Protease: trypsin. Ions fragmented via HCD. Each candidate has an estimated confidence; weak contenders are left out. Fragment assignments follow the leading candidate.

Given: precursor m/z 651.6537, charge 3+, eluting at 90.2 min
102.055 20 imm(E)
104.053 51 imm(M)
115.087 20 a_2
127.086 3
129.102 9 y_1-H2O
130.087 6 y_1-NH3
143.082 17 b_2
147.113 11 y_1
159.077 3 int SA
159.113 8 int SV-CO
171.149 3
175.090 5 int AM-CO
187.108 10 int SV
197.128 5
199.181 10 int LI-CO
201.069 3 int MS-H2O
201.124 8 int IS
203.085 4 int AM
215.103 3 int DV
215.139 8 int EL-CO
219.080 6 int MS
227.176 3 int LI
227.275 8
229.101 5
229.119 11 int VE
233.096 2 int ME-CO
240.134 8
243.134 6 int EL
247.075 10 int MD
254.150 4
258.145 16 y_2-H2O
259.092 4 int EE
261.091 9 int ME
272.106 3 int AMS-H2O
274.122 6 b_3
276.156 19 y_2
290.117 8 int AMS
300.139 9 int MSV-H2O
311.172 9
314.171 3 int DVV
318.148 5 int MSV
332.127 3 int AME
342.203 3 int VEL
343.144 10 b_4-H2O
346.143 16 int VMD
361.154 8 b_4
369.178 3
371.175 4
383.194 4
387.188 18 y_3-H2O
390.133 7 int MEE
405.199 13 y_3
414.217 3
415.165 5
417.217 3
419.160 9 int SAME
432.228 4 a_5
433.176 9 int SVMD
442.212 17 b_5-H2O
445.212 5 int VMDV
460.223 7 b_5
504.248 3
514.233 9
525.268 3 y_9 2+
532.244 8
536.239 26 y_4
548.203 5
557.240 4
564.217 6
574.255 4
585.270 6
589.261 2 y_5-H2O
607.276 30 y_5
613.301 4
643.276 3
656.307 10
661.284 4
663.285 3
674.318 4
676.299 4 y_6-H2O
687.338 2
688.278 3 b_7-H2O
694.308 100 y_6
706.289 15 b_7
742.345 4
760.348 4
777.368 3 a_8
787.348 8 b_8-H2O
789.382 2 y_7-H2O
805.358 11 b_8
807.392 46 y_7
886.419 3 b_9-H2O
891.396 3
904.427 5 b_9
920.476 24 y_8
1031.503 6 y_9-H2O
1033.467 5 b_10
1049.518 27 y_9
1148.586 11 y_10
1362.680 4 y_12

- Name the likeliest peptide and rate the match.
  AAMSVMDVVELISAMEEK
Match probability: 0.99
Alternatives: n/a

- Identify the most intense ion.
  The ion y_6 accounts for m/z 694.308: the last 6 residues (SAMEEK), charge 1+.

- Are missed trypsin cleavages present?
  No, none.